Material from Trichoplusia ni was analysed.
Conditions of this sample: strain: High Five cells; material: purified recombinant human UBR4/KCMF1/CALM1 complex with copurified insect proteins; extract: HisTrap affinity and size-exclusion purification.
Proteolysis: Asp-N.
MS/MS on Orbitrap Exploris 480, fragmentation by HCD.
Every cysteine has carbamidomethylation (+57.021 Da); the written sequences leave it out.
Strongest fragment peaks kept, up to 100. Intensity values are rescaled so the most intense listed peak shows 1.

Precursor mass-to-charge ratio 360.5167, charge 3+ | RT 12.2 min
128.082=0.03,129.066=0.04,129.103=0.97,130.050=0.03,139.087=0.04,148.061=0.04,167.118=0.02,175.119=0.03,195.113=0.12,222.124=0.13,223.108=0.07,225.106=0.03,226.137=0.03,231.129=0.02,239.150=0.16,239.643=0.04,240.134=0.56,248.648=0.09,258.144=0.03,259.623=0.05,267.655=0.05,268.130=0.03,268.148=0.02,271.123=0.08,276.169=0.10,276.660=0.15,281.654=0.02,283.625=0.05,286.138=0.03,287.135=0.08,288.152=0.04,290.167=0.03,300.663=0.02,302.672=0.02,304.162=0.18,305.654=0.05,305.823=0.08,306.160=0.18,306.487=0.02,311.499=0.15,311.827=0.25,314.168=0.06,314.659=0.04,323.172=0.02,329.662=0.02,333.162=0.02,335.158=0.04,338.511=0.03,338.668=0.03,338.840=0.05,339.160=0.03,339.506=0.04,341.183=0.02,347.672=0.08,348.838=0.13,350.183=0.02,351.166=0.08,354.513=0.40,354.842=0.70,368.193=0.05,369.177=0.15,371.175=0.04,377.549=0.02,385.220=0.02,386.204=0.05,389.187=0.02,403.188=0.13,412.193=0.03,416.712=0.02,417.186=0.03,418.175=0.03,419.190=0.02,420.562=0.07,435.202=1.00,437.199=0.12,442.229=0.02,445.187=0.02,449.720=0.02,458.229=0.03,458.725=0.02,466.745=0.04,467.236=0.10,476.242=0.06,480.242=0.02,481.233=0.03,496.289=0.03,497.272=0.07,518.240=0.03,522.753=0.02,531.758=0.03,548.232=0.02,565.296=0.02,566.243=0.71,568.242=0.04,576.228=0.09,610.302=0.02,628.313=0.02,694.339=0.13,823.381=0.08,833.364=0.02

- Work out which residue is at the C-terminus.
  E, that is, glutamate.

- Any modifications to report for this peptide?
  No modification to report.

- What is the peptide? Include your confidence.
  QKEKMMRE
Est. probability: 99%
Next best: none in contention

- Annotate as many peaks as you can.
    148.061 y1
  304.162 y2
  435.202 y3
  566.243 y4
  283.625 y4^2
  694.339 y5
  347.672 y5^2
  823.381 y6
  412.193 y6^2
  476.242 y7^2
  386.204 b3
  323.172 b5^2
  466.745 b7^2
  130.050 y1-H2O
  287.135 y2-NH3
  418.175 y3-NH3
  548.232 y4-H2O
  338.668 y5-H2O^2
  339.160 y5-NH3^2
  403.188 y6-H2O^2
  467.236 y7-H2O^2
  239.150 b2-H2O
  240.134 b2-NH3
  368.193 b3-H2O
  369.177 b3-NH3
  496.289 b4-H2O
  497.272 b4-NH3
  248.648 b4-H2O^2
  628.313 b5-NH3
  314.168 b5-H2O^2
  314.659 b5-NH3^2
  458.229 b7-NH3^2
  354.513 prec-H2O^3
  354.842 prec-NH3^3
  258.144 internal-KE
  288.152 internal-MR
  371.175 internal-EKM-H2O
  389.187 internal-EKM
  419.190 internal-MMR